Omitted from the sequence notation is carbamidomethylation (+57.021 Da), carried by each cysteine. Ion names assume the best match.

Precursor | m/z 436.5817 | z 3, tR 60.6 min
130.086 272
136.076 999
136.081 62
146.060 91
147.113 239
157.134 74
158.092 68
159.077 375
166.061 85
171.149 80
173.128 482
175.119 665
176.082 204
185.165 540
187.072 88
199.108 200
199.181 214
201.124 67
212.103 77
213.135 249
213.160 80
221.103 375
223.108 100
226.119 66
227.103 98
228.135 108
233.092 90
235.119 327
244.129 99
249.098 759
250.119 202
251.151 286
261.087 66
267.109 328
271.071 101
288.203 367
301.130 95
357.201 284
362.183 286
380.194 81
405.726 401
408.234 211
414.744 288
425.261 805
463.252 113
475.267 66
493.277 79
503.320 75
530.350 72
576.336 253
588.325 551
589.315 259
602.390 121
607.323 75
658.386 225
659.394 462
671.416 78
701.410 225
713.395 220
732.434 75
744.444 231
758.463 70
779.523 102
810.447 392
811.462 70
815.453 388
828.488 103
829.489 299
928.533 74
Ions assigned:
m/z 175.12: y1 +R
m/z 288.20: y2 +L
m/z 425.26: y3 +H
m/z 213.14: y3^2+
m/z 588.33: y4 +Y
m/z 701.41: y5 +L
m/z 815.45: y6 +N
m/z 408.23: y6^2+
m/z 928.53: y7 +L
m/z 267.11: b2 +EH
m/z 380.19: b3 +L
m/z 493.28: b4 +L
m/z 607.32: b5 +N
m/z 158.09: y1-NH3
m/z 249.10: b2-H2O
m/z 362.18: b3-H2O
m/z 475.27: b4-H2O
m/z 589.32: b5-H2O
m/z 228.14: LN internal
m/z 251.15: HL internal
m/z 301.13: YH internal
m/z 136.08: immonium Y
Best hit: EHLLNLYHLR 90%
Modifications: none
Chemical formula: C60H94N18O15
Precursor error: +6.6 ppm
Bond coverage: 8 of 9
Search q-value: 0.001
From protein: Rhizopine catabolism protein mocA (KK1_001589, A0A151SKP8)
Protein positions: 19-28
Taxon: Cajanus cajan
Stretches of unproven order: E1-H2

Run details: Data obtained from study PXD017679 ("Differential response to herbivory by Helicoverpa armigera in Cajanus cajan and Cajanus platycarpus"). Species of origin: Cajanus cajan. Sample conditions: material: leaf. The digest was prepared with trypsin. Which instrument? Q Exactive HF.